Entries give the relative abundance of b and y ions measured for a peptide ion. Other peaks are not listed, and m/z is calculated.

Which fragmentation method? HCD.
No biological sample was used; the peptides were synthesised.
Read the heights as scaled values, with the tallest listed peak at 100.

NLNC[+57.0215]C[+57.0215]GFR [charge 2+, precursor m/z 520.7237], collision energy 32
1. (175.119, 8) = y1
2. (228.134, 17) = b2
3. (322.187, 4) = y2
4. (342.177, 3) = b3
5. (350.139, 2) = y5 2+
6. (379.209, 10) = y3
7. (407.160, 2) = y6 2+
8. (463.702, 2) = y7 2+
9. (539.240, 13) = y4
10. (699.270, 33) = y5
11. (813.313, 100) = y6
12. (926.397, 4) = y7

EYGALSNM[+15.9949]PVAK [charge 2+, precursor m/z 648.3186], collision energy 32
1. (147.113, 13) = y1
2. (218.150, 26) = y2
3. (293.113, 13) = b2
4. (317.218, 2) = y3
5. (350.135, 24) = b3
6. (381.694, 2) = y7 2+
7. (414.271, 69) = y4
8. (421.172, 11) = b4
9. (438.236, 6) = y8 2+
10. (534.256, 2) = b5
11. (561.307, 13) = y5
12. (675.349, 25) = y6
13. (762.381, 100) = y7
14. (875.466, 49) = y8
15. (946.503, 8) = y9
16. (1003.524, 39) = y10

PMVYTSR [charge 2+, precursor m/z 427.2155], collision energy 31
1. (175.119, 14) = y1
2. (229.101, 39) = b2
3. (262.151, 4) = y2
4. (328.169, 7) = b3
5. (363.199, 10) = y3
6. (526.262, 51) = y4
7. (625.330, 100) = y5
8. (756.371, 78) = y6